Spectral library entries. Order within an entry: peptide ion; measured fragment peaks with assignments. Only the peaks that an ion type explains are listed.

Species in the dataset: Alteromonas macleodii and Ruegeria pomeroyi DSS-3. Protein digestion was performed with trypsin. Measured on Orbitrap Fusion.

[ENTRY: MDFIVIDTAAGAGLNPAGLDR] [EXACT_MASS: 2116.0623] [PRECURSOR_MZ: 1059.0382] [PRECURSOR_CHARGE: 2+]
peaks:
175.119 / 49 y1; 213.160 / 7 internal IV; 233.165 / 9 internal FI-28; 247.074 / 43 b2; 261.160 / 11 internal FI
376.188 / 12 internal DFI; 394.144 / 100 b3; 460.251 / 10 y4; 475.257 / 25 internal DFIV; 479.230 / 20 a4
507.229 / 31 b4; 578.303 / 8 a5; 606.297 / 16 b5; 628.342 / 50 y6; 742.384 / 34 y7
912.487 / 51 y9; 983.524 / 9 y10; 1040.548 / 74 y11; 1111.582 / 75 y12; 1182.621 / 36 y13
1283.673 / 44 y14; 1398.693 / 69 y15; 1511.770 / 52 y16; 1610.866 / 28 y17; 1611.867 / 34 y17+i
$$$$
Confidence: high, 99%